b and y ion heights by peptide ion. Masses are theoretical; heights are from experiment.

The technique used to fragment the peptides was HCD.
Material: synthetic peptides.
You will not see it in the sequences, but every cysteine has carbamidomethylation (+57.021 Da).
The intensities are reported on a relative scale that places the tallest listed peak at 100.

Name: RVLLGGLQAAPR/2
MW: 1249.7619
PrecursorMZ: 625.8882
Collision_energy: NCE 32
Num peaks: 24
175.119 38 y1
256.177 8 b2
272.172 35 y2
343.209 12 y3
355.240 27 b7^2+
369.261 8 b3
414.246 12 y4
419.269 31 b8^2+
454.787 31 b9^2+
482.345 8 b4
539.366 4 b5
542.305 8 y5
596.388 35 b6
655.389 8 y6
709.472 23 b7
712.410 12 y7
769.432 50 y8
837.531 27 b8
882.516 38 y9
908.568 38 b9
979.605 100 b10
995.600 54 y10
1076.657 12 b11
1094.668 77 y11

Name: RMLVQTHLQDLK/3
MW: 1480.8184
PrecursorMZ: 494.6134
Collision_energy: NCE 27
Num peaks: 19
147.113 12 y1
260.197 46 y2
314.684 1 b5^2+
377.216 3 y6^2+
401.233 3 b3
427.740 1 y7^2+
433.737 13 b7^2+
490.279 9 b8^2+
500.301 6 b4
503.282 2 y4
554.308 7 b9^2+
611.822 100 b10^2+
616.366 7 y5
628.360 4 b5
668.364 6 b11^2+
729.408 5 b6
753.425 3 y6
854.473 2 y7
866.466 2 b7

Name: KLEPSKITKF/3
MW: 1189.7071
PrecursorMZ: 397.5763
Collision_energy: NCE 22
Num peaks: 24
166.086 51 y1
242.186 4 b2
254.660 18 y4^2+
294.181 12 y2
318.708 11 y5^2+
342.208 2 b6^2+
362.224 2 y6^2+
371.229 26 b3
395.229 34 y3
398.750 8 b7^2+
410.750 100 y7^2+
449.274 3 b8^2+
468.282 3 b4
475.271 12 y8^2+
508.313 40 y4
513.321 35 b9^2+
531.813 46 y9^2+
555.314 15 b5
636.408 4 y5
683.409 9 b6
723.440 2 y6
796.493 1 b7
820.493 18 y7
897.540 3 b8

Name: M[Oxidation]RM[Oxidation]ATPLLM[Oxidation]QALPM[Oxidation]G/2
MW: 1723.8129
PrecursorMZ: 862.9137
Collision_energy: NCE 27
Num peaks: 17
223.075 6 y2
320.127 100 y3
433.212 6 y4
473.746 3 b8^2+
522.216 1 b4
547.264 4 b9^2+
611.293 8 b10^2+
623.264 10 b5
646.812 19 b11^2+
703.354 3 b12^2+
833.401 4 b7
946.485 5 b8
1093.520 3 b9
1102.563 2 y10
1221.579 1 b10
1292.616 3 b11
1405.700 28 b12

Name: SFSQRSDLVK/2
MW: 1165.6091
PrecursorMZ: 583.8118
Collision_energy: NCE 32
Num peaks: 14
147.113 78 y1
235.108 15 b2
246.181 26 y2
359.265 17 y3
404.683 6 b7^2+
461.225 5 b8^2+
466.762 8 y8^2+
540.296 6 y9^2+
606.299 5 b5
808.358 95 b7
845.484 3 y7
921.442 100 b8
932.516 28 y8
1020.511 72 b9